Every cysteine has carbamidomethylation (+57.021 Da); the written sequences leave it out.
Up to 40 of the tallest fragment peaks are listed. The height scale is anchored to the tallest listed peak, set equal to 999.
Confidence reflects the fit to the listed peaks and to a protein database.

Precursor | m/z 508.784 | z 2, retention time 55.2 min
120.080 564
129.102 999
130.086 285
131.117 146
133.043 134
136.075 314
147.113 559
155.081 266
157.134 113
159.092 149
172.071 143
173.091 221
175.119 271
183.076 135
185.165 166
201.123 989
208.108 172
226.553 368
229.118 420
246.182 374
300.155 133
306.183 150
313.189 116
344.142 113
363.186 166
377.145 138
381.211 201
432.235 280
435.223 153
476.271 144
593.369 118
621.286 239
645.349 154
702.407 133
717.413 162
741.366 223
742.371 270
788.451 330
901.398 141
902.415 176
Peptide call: DLALQISEK
Match probability: 98%
Lower-ranked matches: none
Modifications: none
Formula: C44H77N11O16
Theoretical neutral mass: 1015.5550 Da
Intensity explained: 42%
Bonds covered: 5 of 8
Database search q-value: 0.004
Organism: Fervidobacterium pennivorans
Neutral mass: 1015.553 Da
Ion assignments: 129.102 y1-H2O; 130.086 y1-NH3; 147.113 y1; 201.123 a2; 229.118 b2; 300.155 b3; 313.189 int(ALQ); 363.186 y3; 476.271 y4; 717.413 y6; 788.451 y7

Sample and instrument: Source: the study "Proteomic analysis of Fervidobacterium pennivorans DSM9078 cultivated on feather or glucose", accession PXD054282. In terms of species, the sample is from Fervidobacterium pennivorans DSM 9078. Conditions of this sample: strain: DSM 9078; genome: CP003260. Protease for the digest: trypsin. Measured on Orbitrap Exploris 480.